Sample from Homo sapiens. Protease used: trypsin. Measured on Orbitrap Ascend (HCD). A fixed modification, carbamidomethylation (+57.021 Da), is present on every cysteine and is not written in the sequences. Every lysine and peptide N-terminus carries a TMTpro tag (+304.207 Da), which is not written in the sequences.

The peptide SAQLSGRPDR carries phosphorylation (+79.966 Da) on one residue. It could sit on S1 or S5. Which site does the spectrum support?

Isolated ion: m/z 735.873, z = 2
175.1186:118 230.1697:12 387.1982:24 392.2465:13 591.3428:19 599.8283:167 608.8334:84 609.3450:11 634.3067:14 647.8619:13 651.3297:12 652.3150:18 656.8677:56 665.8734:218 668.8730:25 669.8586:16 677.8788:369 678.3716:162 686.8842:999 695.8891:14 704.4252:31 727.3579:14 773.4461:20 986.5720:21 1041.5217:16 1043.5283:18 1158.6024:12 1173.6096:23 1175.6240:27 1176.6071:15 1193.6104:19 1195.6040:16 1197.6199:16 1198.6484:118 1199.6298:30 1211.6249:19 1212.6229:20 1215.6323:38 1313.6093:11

b1 at 392.2465, b3 at 591.3428 and b4 at 704.4252 will fit S5 but will not fit S1. Position of the modification: S5. Written out: SAQLS[+79.9663]GRPDR.

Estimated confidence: 99%
Ion assignments: 175.1186 is y1, 387.1982 is y3, 392.2465 is b1, 591.3428 is b3, 599.8283 is b9-H3PO4++, 686.8842 is precursor-H3PO4++, 704.4252 is b4, 727.3579 is precursor-NH3++, 773.4461 is b5-H3PO4, 986.5720 is b7-H3PO4, 1198.6484 is b9-H3PO4